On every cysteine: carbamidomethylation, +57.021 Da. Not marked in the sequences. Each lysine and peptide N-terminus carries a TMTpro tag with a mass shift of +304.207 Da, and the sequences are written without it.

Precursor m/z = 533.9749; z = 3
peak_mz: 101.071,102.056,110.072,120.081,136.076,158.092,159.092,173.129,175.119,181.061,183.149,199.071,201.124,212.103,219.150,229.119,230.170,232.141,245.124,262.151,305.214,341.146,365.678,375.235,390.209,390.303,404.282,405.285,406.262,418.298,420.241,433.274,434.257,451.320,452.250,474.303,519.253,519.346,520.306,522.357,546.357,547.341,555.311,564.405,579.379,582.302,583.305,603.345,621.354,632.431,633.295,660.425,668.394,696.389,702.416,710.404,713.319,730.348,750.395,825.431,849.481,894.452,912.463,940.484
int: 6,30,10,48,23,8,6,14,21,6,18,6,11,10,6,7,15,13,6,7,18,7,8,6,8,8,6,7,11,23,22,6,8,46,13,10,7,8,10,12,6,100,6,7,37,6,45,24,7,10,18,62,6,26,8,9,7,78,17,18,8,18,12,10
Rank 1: IEIPLPNEQSR
Confidence: almost certain
Modified residues: only the fixed ones
Cleavages seen: 9 of 10
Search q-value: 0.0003
Fragment annotation: {"y1": 175.119, "y2": 262.151, "y3": 390.209, "y4": 519.253, "y5": 633.295, "y6": 730.348, "y6^2": 365.678, "y8": 940.484, "b1": 418.298, "b2": 547.341, "b3": 660.425, "y1-17": 158.092, "y2-17": 245.124, "y6-17": 713.319, "a1": 390.303, "a2": 519.346, "a3": 632.431, "int(PN)": 212.103, "int(PNE)": 341.146, "immonium Q": 101.071, "immonium E": 102.056, "tag ion": 305.214}
Probable co-eluting peptide: TNTEFVEVLSR, 3+, precursor 533.63. Ions: y3 375.235, y4 474.303, b2 520.306, y5 603.345, b3 621.354, y6 702.416, b4 750.395, y7 849.481

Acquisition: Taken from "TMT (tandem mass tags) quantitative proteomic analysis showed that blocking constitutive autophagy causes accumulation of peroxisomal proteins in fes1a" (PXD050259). The sample material stems from Arabidopsis thaliana. Sample details: material: seedlings; medium: MS solid medium. The enzyme used for digestion was trypsin. Spectra from Q Exactive HF, fragmentation method HCD.